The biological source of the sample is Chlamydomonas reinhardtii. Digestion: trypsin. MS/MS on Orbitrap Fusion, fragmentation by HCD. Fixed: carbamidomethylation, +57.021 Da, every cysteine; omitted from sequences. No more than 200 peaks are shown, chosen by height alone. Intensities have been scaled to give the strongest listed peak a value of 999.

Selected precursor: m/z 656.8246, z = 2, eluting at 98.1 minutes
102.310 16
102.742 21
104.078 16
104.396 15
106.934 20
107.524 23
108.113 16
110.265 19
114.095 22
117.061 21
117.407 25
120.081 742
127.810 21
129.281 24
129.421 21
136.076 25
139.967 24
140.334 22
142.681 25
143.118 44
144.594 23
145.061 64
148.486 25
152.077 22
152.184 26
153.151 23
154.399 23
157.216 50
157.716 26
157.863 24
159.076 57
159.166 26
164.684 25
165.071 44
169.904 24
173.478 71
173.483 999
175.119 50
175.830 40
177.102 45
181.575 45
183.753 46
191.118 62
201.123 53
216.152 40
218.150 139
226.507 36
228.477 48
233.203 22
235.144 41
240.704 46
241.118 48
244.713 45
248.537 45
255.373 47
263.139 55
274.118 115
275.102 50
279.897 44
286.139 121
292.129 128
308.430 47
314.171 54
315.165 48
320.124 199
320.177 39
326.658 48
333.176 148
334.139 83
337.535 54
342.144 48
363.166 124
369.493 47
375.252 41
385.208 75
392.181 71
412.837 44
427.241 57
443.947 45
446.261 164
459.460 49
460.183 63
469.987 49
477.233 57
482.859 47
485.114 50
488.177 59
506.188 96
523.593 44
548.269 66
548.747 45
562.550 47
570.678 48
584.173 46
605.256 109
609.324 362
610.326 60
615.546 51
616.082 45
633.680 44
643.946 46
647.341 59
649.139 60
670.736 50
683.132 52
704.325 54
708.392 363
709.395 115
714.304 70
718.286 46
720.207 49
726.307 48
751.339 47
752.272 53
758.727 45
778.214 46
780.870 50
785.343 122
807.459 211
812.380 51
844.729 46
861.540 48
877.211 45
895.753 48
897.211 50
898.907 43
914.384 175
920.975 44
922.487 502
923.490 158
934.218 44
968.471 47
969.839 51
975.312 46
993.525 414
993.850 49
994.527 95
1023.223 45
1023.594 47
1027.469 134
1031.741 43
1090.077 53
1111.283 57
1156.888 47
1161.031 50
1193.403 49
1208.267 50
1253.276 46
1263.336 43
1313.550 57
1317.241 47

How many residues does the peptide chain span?
Peptide length = 12 residues.

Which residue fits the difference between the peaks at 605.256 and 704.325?
Taking the difference yields 99.069, in agreement with valine (V), residue mass 99.068.

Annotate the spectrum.
218.15,y2 +AK
333.18,y3 +D
446.26,y4 +L
609.32,y5 +Y
708.39,y6 +V
807.46,y7 +V
922.49,y8 +D
993.53,y9 +A
320.12,b3 +N(deam)GF
506.19,b5 +AD
605.26,b6 +V
704.33,b7 +V
201.12,y2-17
315.17,y3-18
488.18,b5-18
145.06,a2
292.13,a3
235.14,VY-28 internal
263.14,VY internal
286.14,ADV internal
314.17,DVV internal
334.14,FAD internal
385.21,ADVV internal
392.18,YLD internal
477.23,DVVY internal
120.08,imm F
136.08,imm Y
610.33,y5 M+1
709.40,y6 M+1
923.49,y8 M+1
994.53,y9 M+1

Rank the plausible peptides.
N(deam)GFADVVYLDAK
Est. probability: 0.98
Other possibilities: none

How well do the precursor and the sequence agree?
The calculated m/z comes out at 656.8246, for an error of 0.0 ppm.

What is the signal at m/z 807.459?
Ion: y7. m/z: 807.459. Corresponds to the last 7 residues (VVYLDAK), charge 1+.

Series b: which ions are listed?
b3, b5, b6 and b7.